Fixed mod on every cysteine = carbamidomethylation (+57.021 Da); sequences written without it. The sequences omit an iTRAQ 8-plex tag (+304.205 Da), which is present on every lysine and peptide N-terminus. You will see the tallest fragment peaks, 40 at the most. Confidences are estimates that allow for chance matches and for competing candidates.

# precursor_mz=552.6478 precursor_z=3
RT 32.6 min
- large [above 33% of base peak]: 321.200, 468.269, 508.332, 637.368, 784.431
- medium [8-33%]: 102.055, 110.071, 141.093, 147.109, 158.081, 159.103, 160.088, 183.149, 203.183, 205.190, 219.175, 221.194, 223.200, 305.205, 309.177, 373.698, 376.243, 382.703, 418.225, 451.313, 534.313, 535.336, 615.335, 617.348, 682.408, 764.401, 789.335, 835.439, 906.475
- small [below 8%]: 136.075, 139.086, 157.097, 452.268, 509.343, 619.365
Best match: ASATEAALEGK, probability 0.99
Modified residues: only the fixed ones
Elemental formula: C57[13C]14H122N18[15N]2O24
Explained intensity: 28%
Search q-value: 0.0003
What each peak is:
m/z 102.055: imm. E
m/z 376.243: b1
m/z 451.313: y1
m/z 508.332: y2
m/z 534.313: b3
m/z 617.348: b4-H2O
m/z 619.365: y3-H2O
m/z 637.368: y3
m/z 764.401: b5
m/z 835.439: b6
m/z 906.475: b7

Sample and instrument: Species of origin: Penaeus vannamei. Digestion of the proteins employed trypsin. Instrument of acquisition: Q Exactive HF.